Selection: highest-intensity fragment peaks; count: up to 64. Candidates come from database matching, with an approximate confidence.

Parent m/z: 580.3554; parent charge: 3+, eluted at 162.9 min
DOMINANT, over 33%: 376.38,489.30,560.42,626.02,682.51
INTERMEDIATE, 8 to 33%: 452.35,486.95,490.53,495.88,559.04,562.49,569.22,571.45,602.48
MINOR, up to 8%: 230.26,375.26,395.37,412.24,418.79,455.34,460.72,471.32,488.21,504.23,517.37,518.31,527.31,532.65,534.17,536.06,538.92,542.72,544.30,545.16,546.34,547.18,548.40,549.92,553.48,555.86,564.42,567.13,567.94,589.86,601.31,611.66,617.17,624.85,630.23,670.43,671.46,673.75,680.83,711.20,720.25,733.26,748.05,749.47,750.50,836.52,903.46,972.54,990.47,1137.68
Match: [TMT6plex]-LQDFK[Acetyl]SFLLK[TMT6plex] (very high)
PTMs: a TMT 6/10/11-plex tag on the N-terminus, acetylation on K5 and a TMT 6/10/11-plex tag on K10; Formula: C78[13C]8H137N15[15N]2O20; Monoisotopic mass: 1738.0435 Da; Protein match: Serine hydroxymethyltransferase, mitochondrial (SHMT2, P34897); Position in protein: 465-474
Annotated peaks:
mz,ion
375.26,y4++
376.38,y1
418.79,y5++
452.35,b5++
486.95,b6-H2O++
489.30,y2
495.88,b6++
560.42,b7-H2O++
569.22,b7++ or b3-NH3
602.48,y3
626.02,b8++
682.51,b9++
749.47,y4
836.52,y5
903.46,b5
972.54,b6-H2O
990.47,b6
1137.68,b7

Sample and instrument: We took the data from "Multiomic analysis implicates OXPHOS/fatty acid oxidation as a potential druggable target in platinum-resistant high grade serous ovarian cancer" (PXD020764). The biological material was derived from Homo sapiens. Conditions of this sample: material: cells; health: high grade serous ovarian cancer; extract: acetyl-lysine peptide enrichment (acetylome); multiplexed conditions: cell line pairs (platinum-sensitive and resistant), carboplatin 8 h, 24 h or vehicle, plus bridge channel. The sample was digested using trypsin. Data were collected with CID fragmentation on Orbitrap Fusion. MS2 resolution: low (0.5 m/z tolerance).